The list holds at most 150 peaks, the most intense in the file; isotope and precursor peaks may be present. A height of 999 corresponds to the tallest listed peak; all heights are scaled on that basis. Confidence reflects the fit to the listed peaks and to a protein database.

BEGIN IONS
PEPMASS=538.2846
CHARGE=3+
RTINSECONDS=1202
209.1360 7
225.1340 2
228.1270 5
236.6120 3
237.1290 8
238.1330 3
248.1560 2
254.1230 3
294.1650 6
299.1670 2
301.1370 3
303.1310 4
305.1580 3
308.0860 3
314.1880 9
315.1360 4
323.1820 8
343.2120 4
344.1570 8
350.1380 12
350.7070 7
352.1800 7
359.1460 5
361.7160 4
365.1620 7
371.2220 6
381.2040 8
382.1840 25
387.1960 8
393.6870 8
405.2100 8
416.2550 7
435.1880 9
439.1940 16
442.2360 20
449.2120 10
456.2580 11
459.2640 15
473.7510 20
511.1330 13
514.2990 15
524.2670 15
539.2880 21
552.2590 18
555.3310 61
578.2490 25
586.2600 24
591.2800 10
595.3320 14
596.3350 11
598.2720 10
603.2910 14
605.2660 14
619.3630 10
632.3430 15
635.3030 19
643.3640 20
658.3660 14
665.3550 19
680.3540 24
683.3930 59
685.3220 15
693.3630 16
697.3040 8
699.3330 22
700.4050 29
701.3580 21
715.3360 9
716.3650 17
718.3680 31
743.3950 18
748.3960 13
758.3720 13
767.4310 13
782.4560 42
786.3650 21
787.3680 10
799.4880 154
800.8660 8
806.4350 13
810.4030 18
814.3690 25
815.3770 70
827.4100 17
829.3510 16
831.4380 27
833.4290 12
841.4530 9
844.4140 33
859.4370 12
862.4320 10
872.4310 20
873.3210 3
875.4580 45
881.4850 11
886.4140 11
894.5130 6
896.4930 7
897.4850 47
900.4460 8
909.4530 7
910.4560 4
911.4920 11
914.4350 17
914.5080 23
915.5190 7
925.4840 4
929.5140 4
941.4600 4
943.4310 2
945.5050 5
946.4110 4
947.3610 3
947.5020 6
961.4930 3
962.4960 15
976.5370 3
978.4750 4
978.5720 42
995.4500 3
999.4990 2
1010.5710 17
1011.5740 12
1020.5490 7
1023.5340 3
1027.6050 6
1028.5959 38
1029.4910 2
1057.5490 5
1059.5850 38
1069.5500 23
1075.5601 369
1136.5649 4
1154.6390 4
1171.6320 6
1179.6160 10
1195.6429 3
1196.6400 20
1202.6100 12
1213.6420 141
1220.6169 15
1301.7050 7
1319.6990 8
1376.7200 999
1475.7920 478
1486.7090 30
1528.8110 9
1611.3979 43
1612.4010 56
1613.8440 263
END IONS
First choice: HVYGELDVQIQRR (prob. 99%)
PTMs: none
Elemental formula: C70H113N23O21
Calculated mass: 1611.8481 Da
Precursor mass error: -10.0 ppm
Intensity explained: 53%
Source protein: Coagulation factor XIII A chain (F13A1, P00488)
Protein positions: 717-729
Neutral mass: 1611.832 Da
Order not shown by the fragments: G4-E5, Q9-I10, Q11-R13
Fragment annotation:
a2: 209.1360
b2: 237.1290
b2+i: 238.1330
y2-17: 314.1880
y5^2: 350.7070
b3-18: 382.1840
b4-18: 439.1940
y3-17: 442.2360
y3: 459.2640
y8^2: 514.2990
y4-17: 555.3310
b5: 586.2600
y11-17^2: 680.3540
y5-17: 683.3930
b6: 699.3330
y5: 700.4050
y6-17: 782.4560
a7: 786.3650
a7+i: 787.3680
y6: 799.4880
b7: 814.3690
y7-18: 896.4930
y7-17: 897.4850
y7: 914.5080
y7+i: 915.5190
y8-17: 1010.5710
y8-17+i: 1011.5740
y8: 1027.6050
b10-18: 1136.5649
y10-18: 1195.6429
y10-17: 1196.6400
y10: 1213.6420
y11: 1376.7200
y12: 1475.7920

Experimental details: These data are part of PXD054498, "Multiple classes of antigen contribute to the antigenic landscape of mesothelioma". Sample from Homo sapiens. Pleural effusion cells lysed; HLA class I complexes immunoprecipitated with W6/32 on Protein A resin, eluted with 10% acetic acid, filtered through a 5 kDa cutoff; Evosep One Whisper 20 SPD, timsTOF Pro 2 DDA with iRT peptides. Experimental condition: material: pleural effusion cells; clinical group: epithelioid malignant pleural mesothelioma; extract: HLA class I peptides (W6/32 immunoprecipitation). Digestion: none; peptides measured without protease treatment. Data acquired on Bruker Daltonics timsTOF series.